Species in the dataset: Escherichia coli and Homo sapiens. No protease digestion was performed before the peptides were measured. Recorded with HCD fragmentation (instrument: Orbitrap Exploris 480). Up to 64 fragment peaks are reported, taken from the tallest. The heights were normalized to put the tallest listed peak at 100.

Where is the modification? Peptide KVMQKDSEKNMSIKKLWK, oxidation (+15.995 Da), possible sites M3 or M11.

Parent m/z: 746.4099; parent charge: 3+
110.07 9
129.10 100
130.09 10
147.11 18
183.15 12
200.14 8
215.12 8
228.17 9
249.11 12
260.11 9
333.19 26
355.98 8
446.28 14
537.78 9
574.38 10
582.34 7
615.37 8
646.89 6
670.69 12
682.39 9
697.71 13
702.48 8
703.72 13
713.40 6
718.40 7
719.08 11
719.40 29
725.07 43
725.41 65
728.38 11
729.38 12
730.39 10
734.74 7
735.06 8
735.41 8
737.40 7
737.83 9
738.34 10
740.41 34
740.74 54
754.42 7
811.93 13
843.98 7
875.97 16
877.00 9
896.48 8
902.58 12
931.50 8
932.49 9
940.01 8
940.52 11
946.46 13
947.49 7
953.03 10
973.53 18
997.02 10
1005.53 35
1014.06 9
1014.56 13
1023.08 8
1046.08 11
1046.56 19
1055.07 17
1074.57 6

The site is M11: KVMQKDSEKNM[+15.9949]SIKKLWK. Looking at y13^2+ at 811.93, y14^2+ at 875.97 and b8 at 946.46, the match is with M11, not with M3.

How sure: 0.99
Assigned peaks:
y1 +K: 147.11
y2 +W: 333.19
y3 +L: 446.28
y4 +K: 574.38
y5 +K: 702.48
y7 +SI: 902.58
y9^2+ +NM[+15.9949]: 582.34
y12^2+ +SEK: 754.42
y13^2+ +D: 811.93
y14^2+ +K: 875.97
y15^2+ +Q: 940.01
y16^2+ +M: 1005.53
y16^3+: 670.69
y17^2+ +V: 1055.07
b2 +KV: 228.17
b5 +MQK: 615.37
b6 +D: 730.39
b8 +SE: 946.46
b9 +K: 1074.57
b9^2+: 537.78
b15^2+: 896.48
b16^2+ +L: 953.03
y1-H2O: 129.10
y1-NH3: 130.09
y14-CH4SO^2+: 843.98
y15-NH3^2+: 931.50
y16-CH4SO^2+: 973.53
y16-NH3^2+: 997.02
y17-NH3^2+: 1046.56
p-CH4SO^3+: 725.07
p-H2O^3+: 740.41
p-NH3^3+: 740.74
int MQ: 260.11
p-CH4SO^3+ isotope: 725.41
y15^2+ isotope: 940.52